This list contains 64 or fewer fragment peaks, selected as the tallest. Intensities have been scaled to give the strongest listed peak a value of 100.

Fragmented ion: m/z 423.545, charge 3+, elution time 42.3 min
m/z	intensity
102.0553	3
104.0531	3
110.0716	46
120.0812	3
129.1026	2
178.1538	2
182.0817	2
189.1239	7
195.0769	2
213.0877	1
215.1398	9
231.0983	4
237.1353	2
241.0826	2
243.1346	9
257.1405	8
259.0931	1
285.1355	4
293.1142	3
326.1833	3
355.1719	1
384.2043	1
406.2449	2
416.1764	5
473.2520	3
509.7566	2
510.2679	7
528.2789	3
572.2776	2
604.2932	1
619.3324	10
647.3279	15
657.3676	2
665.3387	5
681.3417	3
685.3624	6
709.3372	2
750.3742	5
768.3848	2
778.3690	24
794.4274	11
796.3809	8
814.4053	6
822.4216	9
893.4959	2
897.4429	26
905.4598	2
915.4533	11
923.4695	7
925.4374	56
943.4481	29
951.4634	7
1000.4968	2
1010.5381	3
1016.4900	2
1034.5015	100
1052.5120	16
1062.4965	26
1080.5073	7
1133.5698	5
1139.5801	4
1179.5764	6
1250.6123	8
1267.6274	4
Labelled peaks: 102.0553 a1, 104.0531 M immonium, 110.0716 H immonium, 120.0812 F immonium, 189.1239 y2, 215.1398 EI-28 internal, 231.0983 a2, 237.1353 HV internal, 241.0826 b2-18, 243.1346 EI internal, 257.1405 FH-28 internal, 259.0931 b2, 285.1355 FH internal, 326.1833 y3, 384.2043 FHV internal, 416.1764 HMF internal, 473.2520 y4, 510.2679 b4-18, 528.2789 b4, 572.2776 RHMF internal, 604.2932 y5, 647.3279 b5-18, 665.3387 b5, 768.3848 a6, 778.3690 b6-18, 796.3809 b6, 915.4533 a7, 925.4374 b7-18, 943.4481 b7, 1010.5381 y8, 1052.5120 a8, 1062.4965 b8-18, 1080.5073 b8, 1139.5801 y9, 1179.5764 b9
Best hit: EEIRHMFHVA (confidence 99%)
Modifications: none
Formula: C56H85N17O15S
Bond coverage: 8 of 9
Protein: Acetyl-CoA carboxylase 1 (ACACA, Q13085)
Location: 1728-1737
Taxon: Homo sapiens
Measured neutral mass: 1267.613 Da
Residues the ladder does not order: I3-R4

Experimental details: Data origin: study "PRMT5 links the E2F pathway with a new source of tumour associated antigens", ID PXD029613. Source species: Homo sapiens. Recorded for this sample: strain: HCT116; material: colon cancer cells. Protease digestion: not performed. Data were collected on Orbitrap Fusion Lumos.